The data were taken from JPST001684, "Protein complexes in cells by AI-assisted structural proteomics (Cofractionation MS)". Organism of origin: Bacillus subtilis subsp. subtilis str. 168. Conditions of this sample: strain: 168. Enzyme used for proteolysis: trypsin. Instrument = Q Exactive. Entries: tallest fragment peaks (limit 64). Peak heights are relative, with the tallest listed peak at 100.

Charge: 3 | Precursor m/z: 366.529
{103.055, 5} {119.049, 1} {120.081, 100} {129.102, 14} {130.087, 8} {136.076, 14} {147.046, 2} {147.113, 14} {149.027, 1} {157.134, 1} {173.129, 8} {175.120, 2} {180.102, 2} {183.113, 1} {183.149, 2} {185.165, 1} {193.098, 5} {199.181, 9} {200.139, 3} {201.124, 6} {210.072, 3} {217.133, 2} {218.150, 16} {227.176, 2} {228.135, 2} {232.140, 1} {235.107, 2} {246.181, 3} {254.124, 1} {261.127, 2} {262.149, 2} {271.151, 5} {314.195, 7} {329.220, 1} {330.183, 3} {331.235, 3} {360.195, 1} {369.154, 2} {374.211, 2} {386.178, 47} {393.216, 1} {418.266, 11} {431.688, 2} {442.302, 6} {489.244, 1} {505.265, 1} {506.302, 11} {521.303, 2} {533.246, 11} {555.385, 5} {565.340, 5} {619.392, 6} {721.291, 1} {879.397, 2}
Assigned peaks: 120.081 -> imm(F), 386.178 -> b3, 218.150 -> y2, 147.113 -> y1, 129.102 -> y1-H2O, 533.246 -> b4, 418.266 -> y4, 130.087 -> y1-NH3, 201.124 -> y2-NH3, 271.151 -> b2, 565.340 -> y5, 200.139 -> y2-H2O, 331.235 -> y3, 369.154 -> b3-NH3, 235.107 -> internal FS, 254.124 -> b2-NH3
Best match: RNDFFSLAK (very high, 99%)
Share of listed intensity explained: 67% | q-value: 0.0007 | Organism: Bacillus subtilis | Stretches of unproven order: R1-N2